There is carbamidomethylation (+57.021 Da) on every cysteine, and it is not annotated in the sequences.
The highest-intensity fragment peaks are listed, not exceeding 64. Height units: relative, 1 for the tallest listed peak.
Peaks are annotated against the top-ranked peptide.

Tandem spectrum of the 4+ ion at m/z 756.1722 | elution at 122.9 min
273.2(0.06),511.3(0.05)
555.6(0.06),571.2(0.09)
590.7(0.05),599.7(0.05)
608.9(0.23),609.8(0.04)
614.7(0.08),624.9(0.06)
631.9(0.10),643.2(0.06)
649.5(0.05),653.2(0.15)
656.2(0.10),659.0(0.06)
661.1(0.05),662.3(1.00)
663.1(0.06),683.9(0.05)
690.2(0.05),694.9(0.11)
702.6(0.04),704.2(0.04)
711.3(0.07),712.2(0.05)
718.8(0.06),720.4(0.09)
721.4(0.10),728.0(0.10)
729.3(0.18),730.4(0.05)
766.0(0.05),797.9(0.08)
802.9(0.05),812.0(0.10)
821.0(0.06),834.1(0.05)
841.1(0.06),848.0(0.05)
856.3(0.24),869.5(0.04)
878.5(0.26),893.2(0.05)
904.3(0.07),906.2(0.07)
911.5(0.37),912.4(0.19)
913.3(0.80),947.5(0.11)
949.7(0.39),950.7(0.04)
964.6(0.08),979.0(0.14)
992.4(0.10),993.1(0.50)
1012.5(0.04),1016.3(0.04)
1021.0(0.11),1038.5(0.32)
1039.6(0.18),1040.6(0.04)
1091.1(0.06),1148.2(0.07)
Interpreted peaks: y8 729.3 | y11 +PVL 1038.5 | b16^2 856.3 | b16^3 571.2 | b17^3 +L 608.9 | b18^2 +C 992.4 | b18^3 662.3 | b24^3 878.5 | b25^3 +V 911.5 | b27^3 +GG 949.7 | y4-H2O 273.2 | y8-H2O 711.3 | y8+i 730.4 | y11+i 1039.6
Top candidate: DKAVATRKLSEIVLDALCPVLPELVGGSA
Est. probability: 0.90
Formula: C133H229N35O42S | Theoretical neutral mass: 3020.6580 Da | Error: +0.6 ppm | Share of listed intensity explained: 43% | Protein match: Probable transketolase (SPBC2G5.05, Q9URM2) | Protein positions: 357-385 | Measured neutral mass: 3020.660 Da | Order not fixed by the main ion series: D1-A16, P19-L21, P22-L24, S28-A29

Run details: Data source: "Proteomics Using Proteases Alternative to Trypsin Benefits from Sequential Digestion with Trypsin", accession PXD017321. The sample was sourced from Schizosaccharomyces pombe OY26. Conditions of this sample: strain: oy26; material: whole cell lysate; extract: in-gel digest with AspN. Enzyme: Asp-N. Fragmentation by CID; spectra measured on LTQ Orbitrap Elite. Fragment tolerance: 0.5 m/z.